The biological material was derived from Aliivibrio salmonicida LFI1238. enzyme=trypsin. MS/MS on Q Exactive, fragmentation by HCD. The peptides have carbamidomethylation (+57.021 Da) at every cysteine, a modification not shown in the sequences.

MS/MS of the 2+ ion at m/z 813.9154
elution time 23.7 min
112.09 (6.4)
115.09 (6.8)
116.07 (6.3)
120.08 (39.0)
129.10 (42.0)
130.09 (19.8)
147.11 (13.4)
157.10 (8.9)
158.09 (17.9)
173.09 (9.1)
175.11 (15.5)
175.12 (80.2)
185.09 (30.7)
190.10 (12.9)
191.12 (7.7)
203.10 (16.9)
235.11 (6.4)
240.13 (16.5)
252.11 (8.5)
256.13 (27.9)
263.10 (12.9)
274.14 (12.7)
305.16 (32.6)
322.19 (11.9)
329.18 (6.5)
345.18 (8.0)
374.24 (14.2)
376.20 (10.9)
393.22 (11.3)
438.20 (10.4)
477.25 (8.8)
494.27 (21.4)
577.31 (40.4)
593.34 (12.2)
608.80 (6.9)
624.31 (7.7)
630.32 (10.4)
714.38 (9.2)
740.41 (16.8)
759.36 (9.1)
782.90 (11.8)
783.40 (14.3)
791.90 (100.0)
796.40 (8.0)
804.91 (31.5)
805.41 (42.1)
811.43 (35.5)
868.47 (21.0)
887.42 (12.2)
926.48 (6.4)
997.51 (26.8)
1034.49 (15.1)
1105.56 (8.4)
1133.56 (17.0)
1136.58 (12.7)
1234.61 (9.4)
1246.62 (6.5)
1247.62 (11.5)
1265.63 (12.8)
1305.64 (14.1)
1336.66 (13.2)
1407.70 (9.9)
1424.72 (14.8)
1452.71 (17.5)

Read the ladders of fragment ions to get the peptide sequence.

The precursor, m/z 813.9154 with charge state 2+, has neutral mass 1625.816 Da.

y series, reading in from the C-terminus, initial value water plus a proton (19.018):
y1 175.12: +156.10 = R
y2 322.19: +147.07 = F
y3 393.22: +71.03 = A
y4 494.27: +101.05 = T
y5 593.34: +99.07 = V
y6 740.41: +147.07 = F
y7 868.47: +128.06 = Q
y8 997.51: +129.04 = E
y? 1424.72: +427.21 = residues not identified by this step
From the last y ion to the intact peptide (MH+): 202.10 = possibly T + T

Starting from a proton (1.007), the b series reads from the N-terminus:
b2 203.10: +202.09 = tentatively A + M, or T + T, order unknown
b3 274.14: +71.04 = A
b4 345.18: +71.04 = A
b6 630.32: +285.14 = tentatively E + R, or V + W, order unknown
b7 759.36: +129.04 = E
b8 887.42: +128.06 = Q
b9 1034.49: +147.07 = F
b10 1133.56: +99.07 = V
b11 1234.61: +101.05 = T
b12 1305.64: +71.03 = A
b13 1452.71: +147.07 = F
MH+ minus water minus the last b ion: 156.10 = R

Partial sequence: [202.09 Da]AA[285.14 Da]EQFVTAFR.

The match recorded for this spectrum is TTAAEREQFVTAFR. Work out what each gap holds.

202.09 Da is TT, whose residues add up to 202.095.
285.14 Da is ER, whose residues add up to 285.144.
The peptide's calculated mass is 1625.816 Da.

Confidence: very high, 99%
Ions assigned: 175.12 -> y1 | 322.19 -> y2 | 393.22 -> y3 | 494.27 -> y4 | 593.34 -> y5 | 740.41 -> y6 | 868.47 -> y7 | 997.51 -> y8 | 577.31 -> y9^2 | 1424.72 -> y12 | 203.10 -> b2 | 274.14 -> b3 | 345.18 -> b4 | 630.32 -> b6 | 759.36 -> b7 | 887.42 -> b8 | 1034.49 -> b9 | 1133.56 -> b10 | 1234.61 -> b11 | 1305.64 -> b12 | 1452.71 -> b13 | 158.09 -> y1-NH3 | 305.16 -> y2-NH3 | 376.20 -> y3-NH3 | 477.25 -> y4-NH3 | 1136.58 -> y9-NH3 | 1265.63 -> y10-NH3 | 1336.66 -> y11-NH3 | 1407.70 -> y12-NH3 | 185.09 -> b2-H2O | 256.13 -> b3-H2O | 608.80 -> b11-H2O^2 | 175.11 -> a2 | 1105.56 -> a10 | 804.91 -> precursor-H2O^2 | 805.41 -> precursor-NH3^2 | 173.09 -> int(TA) | 112.09 -> immonium R-NH3 | 120.08 -> immonium F